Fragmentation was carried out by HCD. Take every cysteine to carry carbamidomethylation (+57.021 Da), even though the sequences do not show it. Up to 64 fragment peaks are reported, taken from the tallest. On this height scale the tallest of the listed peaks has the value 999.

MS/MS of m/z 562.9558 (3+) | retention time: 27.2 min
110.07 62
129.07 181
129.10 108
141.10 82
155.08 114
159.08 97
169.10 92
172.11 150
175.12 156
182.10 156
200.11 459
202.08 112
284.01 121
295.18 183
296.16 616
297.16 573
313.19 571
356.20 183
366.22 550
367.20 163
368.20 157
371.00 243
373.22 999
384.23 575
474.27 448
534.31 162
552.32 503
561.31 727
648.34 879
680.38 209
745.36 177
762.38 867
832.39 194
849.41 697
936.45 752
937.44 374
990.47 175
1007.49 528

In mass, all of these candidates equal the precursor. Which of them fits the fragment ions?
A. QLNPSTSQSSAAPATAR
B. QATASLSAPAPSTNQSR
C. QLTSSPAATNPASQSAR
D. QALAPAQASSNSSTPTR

Result: D, QALAPAQASSNSSTPTR. A count of matched b and y ions gives 2 for A, 2 for B, 1 for C and 14 for D.

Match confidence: near certain
Fragment assignments: int. AP-CO = 141.10 | int. AS = 159.08 | int. AP = 169.10 | a2 = 172.11 | y1 = 175.12 | b2-H2O = 182.10 | b2 = 200.11 | int. SN = 202.08 | b3-H2O = 295.18 | b3-NH3 = 296.16 | int. PAQ = 297.16 | b3 = 313.19 | y3-NH3 = 356.20 | b4-H2O = 366.22 | b4-NH3 = 367.20 | int. APAQ = 368.20 | y3 = 373.22 | b4 = 384.23 | y4 = 474.27 | b6-H2O = 534.31 | b6 = 552.32 | y5 = 561.31 | y6 = 648.34 | b7 = 680.38 | y7-NH3 = 745.36 | y7 = 762.38 | y8-NH3 = 832.39 | y8 = 849.41 | y9 = 936.45 | y10 = 1007.49